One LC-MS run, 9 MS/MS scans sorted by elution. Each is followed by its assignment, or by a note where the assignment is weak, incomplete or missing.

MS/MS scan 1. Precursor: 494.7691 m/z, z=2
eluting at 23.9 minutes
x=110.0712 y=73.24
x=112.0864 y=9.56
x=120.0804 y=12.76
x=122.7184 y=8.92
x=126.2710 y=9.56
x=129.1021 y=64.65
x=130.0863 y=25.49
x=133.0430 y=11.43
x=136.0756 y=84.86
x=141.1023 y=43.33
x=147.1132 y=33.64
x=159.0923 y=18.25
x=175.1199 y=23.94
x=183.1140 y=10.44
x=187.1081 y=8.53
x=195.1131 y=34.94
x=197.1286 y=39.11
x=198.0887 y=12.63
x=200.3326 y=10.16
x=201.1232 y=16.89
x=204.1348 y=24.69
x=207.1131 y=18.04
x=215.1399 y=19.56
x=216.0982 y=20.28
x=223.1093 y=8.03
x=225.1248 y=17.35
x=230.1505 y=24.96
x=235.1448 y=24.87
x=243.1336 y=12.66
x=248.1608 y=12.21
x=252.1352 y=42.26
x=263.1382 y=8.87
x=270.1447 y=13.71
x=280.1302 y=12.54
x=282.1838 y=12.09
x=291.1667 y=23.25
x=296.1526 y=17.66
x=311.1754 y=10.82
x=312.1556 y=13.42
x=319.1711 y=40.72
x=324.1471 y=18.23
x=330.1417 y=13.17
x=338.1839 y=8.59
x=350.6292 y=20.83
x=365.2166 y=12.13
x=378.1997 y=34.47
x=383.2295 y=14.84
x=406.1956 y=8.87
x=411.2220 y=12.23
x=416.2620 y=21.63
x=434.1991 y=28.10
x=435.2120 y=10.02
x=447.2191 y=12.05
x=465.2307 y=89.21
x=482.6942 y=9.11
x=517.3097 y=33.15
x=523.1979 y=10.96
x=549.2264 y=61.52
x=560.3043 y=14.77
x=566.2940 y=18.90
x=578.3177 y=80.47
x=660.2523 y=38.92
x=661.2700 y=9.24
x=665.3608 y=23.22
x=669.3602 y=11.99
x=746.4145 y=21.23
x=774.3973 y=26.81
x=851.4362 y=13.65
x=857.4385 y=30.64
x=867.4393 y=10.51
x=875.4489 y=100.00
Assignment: IES[-18.0106]VLSSSGK (moderate); alternatively IE[-18.0106]SVLSSSGK (very low)
Localization is not certain.
Annotation (best match): 129.1021 [y1-18] | 130.0863 [y1-17] | 147.1132 [y1] | 187.1081 [y2-17] | 204.1348 [y2] | 215.1399 [a2] | 225.1248 [b2-18] | 243.1336 [b2] | 282.1838 [internal-S[-18.0106]VL] | 291.1667 [y3] | 312.1556 [b3] | 378.1997 [y4] | 383.2295 [a4] | 411.2220 [b4] | 447.2191 [y5-18] | 465.2307 [y5] | 560.3043 [y6-18] | 578.3177 [y6] | 857.4385 [y9-18] | 875.4489 [y9]

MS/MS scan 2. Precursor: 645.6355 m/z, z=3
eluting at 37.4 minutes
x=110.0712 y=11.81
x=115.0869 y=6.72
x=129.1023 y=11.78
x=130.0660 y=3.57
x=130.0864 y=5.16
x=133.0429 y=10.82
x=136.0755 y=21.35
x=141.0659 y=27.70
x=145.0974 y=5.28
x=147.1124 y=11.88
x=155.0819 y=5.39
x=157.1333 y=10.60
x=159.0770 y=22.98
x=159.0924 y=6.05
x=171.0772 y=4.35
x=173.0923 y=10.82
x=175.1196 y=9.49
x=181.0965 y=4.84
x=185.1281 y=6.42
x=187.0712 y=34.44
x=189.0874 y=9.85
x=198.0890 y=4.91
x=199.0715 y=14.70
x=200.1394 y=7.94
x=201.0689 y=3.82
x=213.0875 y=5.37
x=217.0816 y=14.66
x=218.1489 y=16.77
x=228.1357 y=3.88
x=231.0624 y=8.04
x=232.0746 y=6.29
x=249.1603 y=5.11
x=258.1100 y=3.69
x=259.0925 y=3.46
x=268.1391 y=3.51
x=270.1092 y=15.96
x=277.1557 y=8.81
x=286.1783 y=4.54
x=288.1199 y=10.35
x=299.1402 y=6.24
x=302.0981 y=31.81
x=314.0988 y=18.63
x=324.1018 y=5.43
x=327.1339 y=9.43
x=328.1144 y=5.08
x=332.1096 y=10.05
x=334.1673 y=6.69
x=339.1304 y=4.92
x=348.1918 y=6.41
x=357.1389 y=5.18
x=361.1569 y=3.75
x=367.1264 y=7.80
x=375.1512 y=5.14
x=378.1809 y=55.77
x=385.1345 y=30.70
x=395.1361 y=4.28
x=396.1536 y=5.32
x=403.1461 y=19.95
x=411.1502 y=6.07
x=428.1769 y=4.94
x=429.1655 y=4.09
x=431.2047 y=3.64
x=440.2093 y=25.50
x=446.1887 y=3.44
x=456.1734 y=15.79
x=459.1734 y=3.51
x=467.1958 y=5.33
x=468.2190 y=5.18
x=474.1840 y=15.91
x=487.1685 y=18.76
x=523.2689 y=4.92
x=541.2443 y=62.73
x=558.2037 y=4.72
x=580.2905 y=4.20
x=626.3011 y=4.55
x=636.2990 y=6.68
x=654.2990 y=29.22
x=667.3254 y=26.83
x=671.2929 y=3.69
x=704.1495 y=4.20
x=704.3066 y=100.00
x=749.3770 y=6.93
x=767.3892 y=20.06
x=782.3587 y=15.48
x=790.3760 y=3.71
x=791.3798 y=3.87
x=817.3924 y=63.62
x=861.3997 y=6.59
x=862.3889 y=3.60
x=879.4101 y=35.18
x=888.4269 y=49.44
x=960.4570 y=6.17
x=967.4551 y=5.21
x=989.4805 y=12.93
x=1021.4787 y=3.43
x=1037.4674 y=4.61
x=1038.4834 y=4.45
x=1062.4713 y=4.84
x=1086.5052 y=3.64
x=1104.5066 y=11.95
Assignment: HTASAWLMSAPN[+0.9840]SGPHNR (very high)
PTMs: deamidation on N12 | Error: -0.3 ppm | Share of listed intensity explained: 20% | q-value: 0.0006
Annotation: 110.0712 [imm(H)] | 159.0924 [imm(W)] | 175.1196 [y1] | 334.1673 [y6^2] | 431.2047 [y8-18^2] | 440.2093 [y8^2] | 468.2190 [b5] | 523.2689 [y4] | 580.2905 [y5] | 626.3011 [a6] | 636.2990 [b6-18] | 654.2990 [b6] | 667.3254 [y6] | 749.3770 [b7-18] | 767.3892 [b7] | 782.3587 [y7] | 861.3997 [y8-18] | 862.3889 [y8-17] | 879.4101 [y8] | 967.4551 [b9-18] | 1037.4674 [y10] | 1038.4834 [b10-18]

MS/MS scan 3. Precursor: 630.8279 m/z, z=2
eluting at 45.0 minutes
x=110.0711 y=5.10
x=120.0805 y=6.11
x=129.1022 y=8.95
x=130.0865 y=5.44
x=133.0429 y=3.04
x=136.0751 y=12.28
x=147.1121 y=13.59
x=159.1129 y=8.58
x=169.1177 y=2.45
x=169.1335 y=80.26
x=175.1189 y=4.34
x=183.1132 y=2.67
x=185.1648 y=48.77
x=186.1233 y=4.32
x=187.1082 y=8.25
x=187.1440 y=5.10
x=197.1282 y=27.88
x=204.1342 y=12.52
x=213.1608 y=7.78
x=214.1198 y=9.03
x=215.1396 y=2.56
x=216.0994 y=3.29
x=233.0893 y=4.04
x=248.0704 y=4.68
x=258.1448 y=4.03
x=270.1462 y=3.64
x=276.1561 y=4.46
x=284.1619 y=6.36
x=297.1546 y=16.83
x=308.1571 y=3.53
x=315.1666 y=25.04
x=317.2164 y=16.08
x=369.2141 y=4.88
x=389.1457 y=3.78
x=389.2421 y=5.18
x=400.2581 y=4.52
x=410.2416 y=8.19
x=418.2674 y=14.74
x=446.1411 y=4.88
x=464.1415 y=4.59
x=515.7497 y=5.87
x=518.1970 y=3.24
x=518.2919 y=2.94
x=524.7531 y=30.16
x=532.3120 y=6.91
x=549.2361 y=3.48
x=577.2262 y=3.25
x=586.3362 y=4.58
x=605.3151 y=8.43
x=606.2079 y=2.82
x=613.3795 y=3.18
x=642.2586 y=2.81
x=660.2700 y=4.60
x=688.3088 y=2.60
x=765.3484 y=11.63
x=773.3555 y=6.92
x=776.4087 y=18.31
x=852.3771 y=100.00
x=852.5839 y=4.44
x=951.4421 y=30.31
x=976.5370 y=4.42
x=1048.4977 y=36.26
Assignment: LVPVSC[+57.0215]SELEK (very high)
PTMs: carbamidomethylation on C6 | Error: -1.5 ppm | Share of listed intensity explained: 65% | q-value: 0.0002
Annotation: 129.1022 [y1-18] | 130.0865 [y1-17] | 133.0429 [imm(C(cam))] | 147.1121 [y1] | 159.1129 [internal-VS-28] | 169.1335 [internal-VP-28] | 185.1648 [a2] | 187.1082 [internal-VS] | 197.1282 [internal-VP] | 213.1608 [b2] | 248.0704 [internal-SC[+57.0215]] | 258.1448 [y2-18] | 276.1561 [y2] | 284.1619 [internal-PVS] | 389.2421 [y3] | 515.7497 [y9-18^2] | 518.2919 [y4] | 524.7531 [y9^2] | 605.3151 [y5] | 660.2700 [internal-PVSC[+57.0215]SE] | 765.3484 [y6] | 852.3771 [y7] | 951.4421 [y8] | 1048.4977 [y9]

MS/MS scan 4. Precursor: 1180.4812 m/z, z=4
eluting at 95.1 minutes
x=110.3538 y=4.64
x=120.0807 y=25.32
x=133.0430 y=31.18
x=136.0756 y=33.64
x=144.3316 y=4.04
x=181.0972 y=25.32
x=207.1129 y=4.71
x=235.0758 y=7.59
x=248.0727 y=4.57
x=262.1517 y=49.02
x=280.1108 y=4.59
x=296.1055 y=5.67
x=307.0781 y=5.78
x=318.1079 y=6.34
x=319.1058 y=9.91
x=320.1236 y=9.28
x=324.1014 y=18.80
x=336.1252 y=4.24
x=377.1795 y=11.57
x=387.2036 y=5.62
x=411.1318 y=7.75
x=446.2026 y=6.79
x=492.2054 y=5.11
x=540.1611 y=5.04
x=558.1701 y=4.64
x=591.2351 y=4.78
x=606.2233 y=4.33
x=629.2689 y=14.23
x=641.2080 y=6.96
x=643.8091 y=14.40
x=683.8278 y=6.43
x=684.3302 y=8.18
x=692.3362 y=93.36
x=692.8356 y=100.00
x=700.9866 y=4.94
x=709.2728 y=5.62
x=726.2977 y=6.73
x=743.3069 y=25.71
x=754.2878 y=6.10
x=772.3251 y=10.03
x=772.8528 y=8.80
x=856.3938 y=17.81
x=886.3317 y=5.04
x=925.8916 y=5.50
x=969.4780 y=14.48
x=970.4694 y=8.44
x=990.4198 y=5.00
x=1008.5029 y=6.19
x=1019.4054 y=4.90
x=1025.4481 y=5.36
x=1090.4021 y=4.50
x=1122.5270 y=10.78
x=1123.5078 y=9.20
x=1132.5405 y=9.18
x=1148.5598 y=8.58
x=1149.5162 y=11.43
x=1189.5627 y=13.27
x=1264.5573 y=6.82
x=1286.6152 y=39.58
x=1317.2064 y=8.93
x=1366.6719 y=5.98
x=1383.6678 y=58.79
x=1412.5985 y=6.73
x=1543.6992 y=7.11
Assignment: YC[+57.0215]SM[+15.9949]TLC[+57.0215]SALNC[+57.0215]QYQC[+57.0215]HETPYGGAC[+57.0215]FC[+57.0215]PPGYIINHN[+0.9840]DSR (high)
PTMs: carbamidomethylation on C2, oxidation on M4, carbamidomethylation on C7, carbamidomethylation on C12, carbamidomethylation on C16, carbamidomethylation on C25, carbamidomethylation on C27 and deamidation on N36 | Error: +0.2 ppm | Share of listed intensity explained: 75% | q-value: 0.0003
Annotation: 120.0807 [imm(F)] | 133.0430 [imm(C(cam))] | 136.0756 [imm(Y)] | 235.0758 [internal-SM[+15.9949]] | 248.0727 [internal-C[+57.0215]S] | 262.1517 [y2] | 296.1055 [a2] | 319.1058 [internal-C[+57.0215]SA] | 324.1014 [b2] | 336.1252 [internal-SM[+15.9949]T] | 377.1795 [y3] | 411.1318 [b3] | 446.2026 [internal-PYGGA] | 492.2054 [y4] | 540.1611 [b4-18] | 558.1701 [b4] | 629.2689 [y5] | 641.2080 [b5-18] | 643.8091 [y11^2] | 683.8278 [y12-17^2] | 684.3302 [y12-17^2 isotope] | 692.3362 [y12^2] | 692.8356 [y12^2 isotope] | 743.3069 [y6] | 754.2878 [b6-18] | 856.3938 [y7] | 969.4780 [y8] | 1090.4021 [b9] | 1132.5405 [y9] | 1189.5627 [y10] | 1286.6152 [y11] | 1383.6678 [y12] | 1543.6992 [y13]

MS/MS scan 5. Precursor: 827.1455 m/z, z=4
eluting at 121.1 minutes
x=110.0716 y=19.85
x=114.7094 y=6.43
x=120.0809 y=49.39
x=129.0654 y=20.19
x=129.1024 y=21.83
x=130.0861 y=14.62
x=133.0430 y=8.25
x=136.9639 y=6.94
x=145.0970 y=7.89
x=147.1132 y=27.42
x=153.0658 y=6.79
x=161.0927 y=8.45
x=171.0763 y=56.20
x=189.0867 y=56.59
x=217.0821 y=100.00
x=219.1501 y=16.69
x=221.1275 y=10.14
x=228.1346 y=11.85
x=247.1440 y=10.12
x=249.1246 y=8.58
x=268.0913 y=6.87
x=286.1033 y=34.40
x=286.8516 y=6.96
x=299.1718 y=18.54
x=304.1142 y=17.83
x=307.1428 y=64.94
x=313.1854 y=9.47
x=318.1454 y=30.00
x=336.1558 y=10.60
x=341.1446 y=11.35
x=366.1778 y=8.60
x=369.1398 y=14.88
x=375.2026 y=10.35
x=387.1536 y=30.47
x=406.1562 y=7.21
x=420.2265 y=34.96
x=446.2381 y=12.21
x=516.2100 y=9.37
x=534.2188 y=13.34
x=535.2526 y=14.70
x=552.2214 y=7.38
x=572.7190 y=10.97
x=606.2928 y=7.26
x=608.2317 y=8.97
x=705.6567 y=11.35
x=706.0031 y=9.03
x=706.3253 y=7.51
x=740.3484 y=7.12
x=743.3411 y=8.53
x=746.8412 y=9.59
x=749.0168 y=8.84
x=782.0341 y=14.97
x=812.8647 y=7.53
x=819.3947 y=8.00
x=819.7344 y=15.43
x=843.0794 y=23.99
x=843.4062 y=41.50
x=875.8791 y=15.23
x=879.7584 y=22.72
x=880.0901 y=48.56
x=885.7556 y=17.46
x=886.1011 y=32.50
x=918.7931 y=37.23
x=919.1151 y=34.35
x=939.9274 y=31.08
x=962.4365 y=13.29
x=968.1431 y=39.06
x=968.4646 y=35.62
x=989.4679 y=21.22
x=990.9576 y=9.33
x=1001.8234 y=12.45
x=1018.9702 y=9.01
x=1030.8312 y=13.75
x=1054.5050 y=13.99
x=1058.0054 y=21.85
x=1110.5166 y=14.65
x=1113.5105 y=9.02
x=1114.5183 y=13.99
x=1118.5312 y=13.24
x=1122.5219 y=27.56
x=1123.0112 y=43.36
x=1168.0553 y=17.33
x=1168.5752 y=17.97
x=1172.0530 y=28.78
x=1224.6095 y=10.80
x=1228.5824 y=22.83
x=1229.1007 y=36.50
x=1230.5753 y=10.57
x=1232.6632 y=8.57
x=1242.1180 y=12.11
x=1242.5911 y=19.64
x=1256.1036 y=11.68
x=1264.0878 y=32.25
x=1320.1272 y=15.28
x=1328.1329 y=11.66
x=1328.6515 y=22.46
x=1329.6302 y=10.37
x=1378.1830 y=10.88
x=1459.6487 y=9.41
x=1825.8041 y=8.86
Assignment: TN[+0.9840]STFVQALVEHVKEEC[+57.0215]DRLGPGMADIC[+57.0215]K (very high)
PTMs: deamidation on N2, carbamidomethylation on C17 and carbamidomethylation on C28 | Error: +0.1 ppm | Share of listed intensity explained: 60% | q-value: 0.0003
Annotation: 110.0716 [imm(H)] | 120.0809 [imm(F)] | 129.1024 [y1-18] | 130.0861 [y1-17] | 133.0430 [imm(C(cam))] | 147.1132 [y1] | 189.0867 [a2] | 217.0821 [b2] | 219.1501 [internal-FV-28] | 221.1275 [internal-TF-28] | 228.1346 [internal-VQ] | 247.1440 [internal-FV] | 249.1246 [internal-TF] | 286.1033 [b3-18] | 299.1718 [internal-VQA] | 304.1142 [b3] | 307.1428 [y2] | 313.1854 [internal-QAL] | 318.1454 [internal-STF-18] | 336.1558 [internal-STF] | 366.1778 [internal-VEH] | 375.2026 [internal-FVQ] | 387.1536 [b4-18] | 420.2265 [y3] | 446.2381 [internal-FVQA] | 534.2188 [b5-18] | 535.2526 [y4] | 552.2214 [b5] | 606.2928 [y5] | 705.6567 [y18^3] | 746.8412 [y13^2] | 749.0168 [b19^3] | 819.3947 [y21^3] | 819.7344 [y21^3 isotope] | 843.0794 [y22^3] | 843.4062 [y22^3 isotope] | 875.8791 [y15^2] | 885.7556 [y23^3] | 918.7931 [y24^3] | 939.9274 [y16^2] | 989.4679 [y17^2] | 1058.0054 [y18^2] | 1113.5105 [y19-18^2] | 1114.5183 [b19-17^2] | 1122.5219 [y19^2] | 1123.0112 [b19^2] | 1172.0530 [y20^2] | 1228.5824 [y21^2] | 1264.0878 [y22^2] | 1328.1329 [y23^2] | 1328.6515 [b12]

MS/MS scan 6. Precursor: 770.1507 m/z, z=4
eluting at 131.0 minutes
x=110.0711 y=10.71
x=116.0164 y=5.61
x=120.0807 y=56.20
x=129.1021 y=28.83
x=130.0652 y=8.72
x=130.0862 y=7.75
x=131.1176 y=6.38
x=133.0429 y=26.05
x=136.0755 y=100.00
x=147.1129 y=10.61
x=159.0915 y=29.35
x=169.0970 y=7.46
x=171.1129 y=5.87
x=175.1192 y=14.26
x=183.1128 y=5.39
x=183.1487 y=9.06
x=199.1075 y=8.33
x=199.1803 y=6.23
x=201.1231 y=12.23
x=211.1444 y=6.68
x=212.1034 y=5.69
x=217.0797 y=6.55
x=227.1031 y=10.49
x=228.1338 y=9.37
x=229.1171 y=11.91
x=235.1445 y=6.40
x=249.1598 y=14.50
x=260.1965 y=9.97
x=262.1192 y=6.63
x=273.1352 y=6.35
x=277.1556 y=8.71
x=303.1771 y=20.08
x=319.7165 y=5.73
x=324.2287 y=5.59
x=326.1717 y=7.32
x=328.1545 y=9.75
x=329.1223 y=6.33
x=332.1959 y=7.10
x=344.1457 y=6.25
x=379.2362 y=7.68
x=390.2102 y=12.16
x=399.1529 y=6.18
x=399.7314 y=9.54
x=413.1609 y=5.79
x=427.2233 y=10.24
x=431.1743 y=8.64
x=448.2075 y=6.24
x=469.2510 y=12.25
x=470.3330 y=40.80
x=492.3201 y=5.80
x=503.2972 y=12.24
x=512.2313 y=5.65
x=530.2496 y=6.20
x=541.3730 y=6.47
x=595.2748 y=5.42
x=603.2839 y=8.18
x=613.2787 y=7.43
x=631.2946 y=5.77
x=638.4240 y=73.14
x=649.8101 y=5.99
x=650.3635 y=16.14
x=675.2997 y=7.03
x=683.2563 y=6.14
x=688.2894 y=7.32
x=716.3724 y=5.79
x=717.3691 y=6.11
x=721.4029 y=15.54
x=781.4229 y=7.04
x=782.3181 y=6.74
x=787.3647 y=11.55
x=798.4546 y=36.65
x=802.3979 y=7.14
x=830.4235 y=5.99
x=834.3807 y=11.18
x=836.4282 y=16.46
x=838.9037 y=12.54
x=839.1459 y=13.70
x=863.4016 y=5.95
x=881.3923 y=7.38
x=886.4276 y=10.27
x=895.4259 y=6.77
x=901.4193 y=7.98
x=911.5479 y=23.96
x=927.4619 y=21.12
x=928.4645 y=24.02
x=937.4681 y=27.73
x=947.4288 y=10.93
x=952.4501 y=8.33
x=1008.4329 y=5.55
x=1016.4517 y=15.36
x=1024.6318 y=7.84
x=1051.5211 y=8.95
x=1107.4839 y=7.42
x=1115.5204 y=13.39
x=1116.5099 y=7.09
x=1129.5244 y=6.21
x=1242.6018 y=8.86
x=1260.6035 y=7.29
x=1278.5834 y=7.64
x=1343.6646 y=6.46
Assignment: IN[+0.9840]DSVTLNEKPFSVEDTYLLC[+57.0215]PAPILK (high)
PTMs: deamidation on N2 and carbamidomethylation on C21 | Error: +1.9 ppm | Share of listed intensity explained: 46% | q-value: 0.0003
Annotation: 120.0807 [imm(F)] | 129.1021 [y1-18] | 130.0862 [y1-17] | 133.0429 [imm(C(cam))] | 136.0755 [imm(Y)] | 147.1129 [y1] | 201.1231 [a2] | 229.1171 [b2] | 260.1965 [y2] | 319.7165 [y6^2] | 324.2287 [internal-PIL] | 344.1457 [b3] | 379.2362 [internal-PAPI] | 399.7314 [y7^2] | 413.1609 [b4-18] | 431.1743 [b4] | 470.3330 [y4] | 492.3201 [internal-PAPIL] | 512.2313 [b5-18] | 530.2496 [b5] | 541.3730 [y5] | 613.2787 [b6-18] | 631.2946 [b6] | 638.4240 [y6] | 675.2997 [internal-PFSVED] | 781.4229 [y7-17] | 798.4546 [y7] | 886.4276 [b16-18^2] | 895.4259 [b16^2] | 911.5479 [y8] | 1024.6318 [y9] | 1260.6035 [b22-17^2]

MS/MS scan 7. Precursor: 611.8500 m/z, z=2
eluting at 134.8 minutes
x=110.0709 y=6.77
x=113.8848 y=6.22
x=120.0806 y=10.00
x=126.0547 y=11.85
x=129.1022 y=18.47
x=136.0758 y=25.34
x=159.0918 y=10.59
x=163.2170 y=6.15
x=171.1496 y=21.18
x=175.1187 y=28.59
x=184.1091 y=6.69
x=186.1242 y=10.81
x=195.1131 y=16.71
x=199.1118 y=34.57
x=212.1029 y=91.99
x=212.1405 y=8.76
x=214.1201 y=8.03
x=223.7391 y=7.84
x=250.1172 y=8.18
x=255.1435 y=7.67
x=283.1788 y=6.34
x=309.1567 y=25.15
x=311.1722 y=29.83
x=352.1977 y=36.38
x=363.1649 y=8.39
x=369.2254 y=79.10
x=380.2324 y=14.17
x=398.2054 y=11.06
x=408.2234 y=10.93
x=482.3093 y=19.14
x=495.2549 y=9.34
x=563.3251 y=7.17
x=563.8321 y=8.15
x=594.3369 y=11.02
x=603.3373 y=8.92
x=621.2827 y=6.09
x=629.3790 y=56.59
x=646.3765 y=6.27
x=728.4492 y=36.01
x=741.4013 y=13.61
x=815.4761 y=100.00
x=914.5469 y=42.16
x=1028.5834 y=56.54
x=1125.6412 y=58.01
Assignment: PPNVSVFIPPR (very high)
PTMs: none | Error: -1.3 ppm | Share of listed intensity explained: 80% | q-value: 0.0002
Annotation: 120.0806 [imm(F)] | 175.1187 [y1] | 184.1091 [internal-PN-28] | 186.1242 [internal-NV-28] | 195.1131 [b2] | 212.1029 [internal-PN] | 214.1201 [internal-NV] | 255.1435 [y2-17] | 309.1567 [b3] | 311.1722 [internal-PNV] | 352.1977 [y3-17] | 369.2254 [y3] | 380.2324 [a4] | 398.2054 [internal-PNVS] | 408.2234 [b4] | 482.3093 [y4] | 495.2549 [b5] | 563.3251 [y10^2] | 563.8321 [y10^2 isotope] | 603.3373 [prec-17^2] | 629.3790 [y5] | 728.4492 [y6] | 741.4013 [b7] | 815.4761 [y7] | 914.5469 [y8] | 1028.5834 [y9] | 1125.6412 [y10]

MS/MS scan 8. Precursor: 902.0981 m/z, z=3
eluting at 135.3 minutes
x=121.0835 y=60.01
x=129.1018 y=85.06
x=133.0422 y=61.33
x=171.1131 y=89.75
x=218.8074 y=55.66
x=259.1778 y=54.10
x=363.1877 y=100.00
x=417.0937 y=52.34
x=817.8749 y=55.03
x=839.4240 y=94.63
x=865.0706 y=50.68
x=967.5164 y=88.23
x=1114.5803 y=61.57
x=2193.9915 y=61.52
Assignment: LGAC[+57.0215]N[+0.9840]DTLQQLM[+15.9949]EVFKFDTISEK (low); alternatively LGAC[+57.0215]NDTLQ[+0.9840]QLM[+15.9949]EVFKFDTISEK (very low); alternatively LGAC[+57.0215]NDTLQQ[+0.9840]LM[+15.9949]EVFKFDTISEK (very low)
Annotation (best match): 129.1018 [y1-18] | 133.0422 [imm(C(cam))] | 171.1131 [b2] | 363.1877 [y3] | 839.4240 [y7] | 967.5164 [y8] | 1114.5803 [y9]

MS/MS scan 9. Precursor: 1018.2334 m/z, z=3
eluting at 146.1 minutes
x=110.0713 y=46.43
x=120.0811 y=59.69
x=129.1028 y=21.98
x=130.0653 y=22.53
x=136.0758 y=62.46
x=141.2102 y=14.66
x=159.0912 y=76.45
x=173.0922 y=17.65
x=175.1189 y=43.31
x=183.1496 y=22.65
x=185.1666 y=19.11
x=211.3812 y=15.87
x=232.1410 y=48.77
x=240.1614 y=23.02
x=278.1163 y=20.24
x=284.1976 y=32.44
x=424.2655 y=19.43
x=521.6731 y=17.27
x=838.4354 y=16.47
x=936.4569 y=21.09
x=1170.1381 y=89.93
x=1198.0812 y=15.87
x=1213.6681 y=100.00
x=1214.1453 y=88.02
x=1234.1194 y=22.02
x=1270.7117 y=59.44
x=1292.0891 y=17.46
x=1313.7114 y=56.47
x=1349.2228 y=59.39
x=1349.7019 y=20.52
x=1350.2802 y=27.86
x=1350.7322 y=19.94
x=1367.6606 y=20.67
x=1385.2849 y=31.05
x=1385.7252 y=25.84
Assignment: GLLAASLSPTLLSTPRPFSLELIGQDAAGR via the M+1 peak (low)
Annotation: 120.0811 [imm(F)] | 175.1189 [y1] | 232.1410 [y2] | 284.1976 [b3] | 1170.1381 [y22^2] | 1213.6681 [y23^2] | 1313.7114 [y25^2] | 1349.2228 [y26^2]

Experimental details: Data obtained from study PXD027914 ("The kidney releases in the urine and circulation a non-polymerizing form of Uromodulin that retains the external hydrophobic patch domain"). Source organism: Homo sapiens. The peptides come from proteins digested with trypsin. Ions fragmented via HCD.